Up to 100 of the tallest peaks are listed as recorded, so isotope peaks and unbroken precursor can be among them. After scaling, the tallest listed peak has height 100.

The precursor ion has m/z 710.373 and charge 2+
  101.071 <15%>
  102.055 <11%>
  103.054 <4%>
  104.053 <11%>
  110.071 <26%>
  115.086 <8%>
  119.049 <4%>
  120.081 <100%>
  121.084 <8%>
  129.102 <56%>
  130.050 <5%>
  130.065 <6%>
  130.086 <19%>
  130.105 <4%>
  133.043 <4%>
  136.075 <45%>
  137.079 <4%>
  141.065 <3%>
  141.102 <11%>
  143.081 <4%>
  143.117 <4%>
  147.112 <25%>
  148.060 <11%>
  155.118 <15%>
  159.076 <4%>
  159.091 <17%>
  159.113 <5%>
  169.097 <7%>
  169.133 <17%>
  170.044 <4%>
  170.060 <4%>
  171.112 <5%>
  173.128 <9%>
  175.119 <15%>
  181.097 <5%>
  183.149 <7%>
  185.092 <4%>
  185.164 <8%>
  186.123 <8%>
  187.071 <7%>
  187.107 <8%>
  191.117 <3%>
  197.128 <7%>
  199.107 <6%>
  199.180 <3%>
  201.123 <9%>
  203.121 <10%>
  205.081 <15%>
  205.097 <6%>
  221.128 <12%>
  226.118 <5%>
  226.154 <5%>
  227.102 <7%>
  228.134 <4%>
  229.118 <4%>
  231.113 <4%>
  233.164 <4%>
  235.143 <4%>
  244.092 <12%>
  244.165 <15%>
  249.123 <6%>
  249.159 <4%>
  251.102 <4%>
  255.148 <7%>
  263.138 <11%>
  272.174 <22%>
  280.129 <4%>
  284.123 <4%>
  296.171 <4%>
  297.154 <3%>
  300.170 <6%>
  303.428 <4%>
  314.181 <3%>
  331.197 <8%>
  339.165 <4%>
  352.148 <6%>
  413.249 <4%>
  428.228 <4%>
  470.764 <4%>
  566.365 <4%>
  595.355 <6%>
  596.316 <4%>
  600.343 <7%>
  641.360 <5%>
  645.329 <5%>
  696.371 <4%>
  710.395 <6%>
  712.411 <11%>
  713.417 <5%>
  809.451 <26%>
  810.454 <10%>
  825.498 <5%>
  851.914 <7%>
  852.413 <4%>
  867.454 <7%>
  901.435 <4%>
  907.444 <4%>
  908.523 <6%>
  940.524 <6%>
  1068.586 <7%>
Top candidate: WIQK[+57.0215]VIDQFGE
Confidence in the match: 40%
Peak assignments: 101.07 is Q immonium, 102.06 is E immonium, 120.08 is F immonium, 121.08 is F immonium M+1, 130.05 is y1-H2O+, 148.06 is y1+, 159.09 is W immonium, 187.07 is y2-H2O+, 205.08 is y2+, 272.17 is a2+, 300.17 is b2+, 352.15 is y3+, 413.25 is b6++, 428.23 is b3+, 470.76 is b7++, 596.32 is b4-NH3+, 712.41 is b5+, 713.42 is b5+ M+1, 825.50 is b6+, 940.52 is b7+, 1068.59 is b8+

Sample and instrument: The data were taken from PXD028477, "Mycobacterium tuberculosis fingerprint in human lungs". Species in the dataset: Homo sapiens and Mycobacterium tuberculosis H37Rv. Digested with trypsin. Spectra were acquired on Q Exactive HF-X.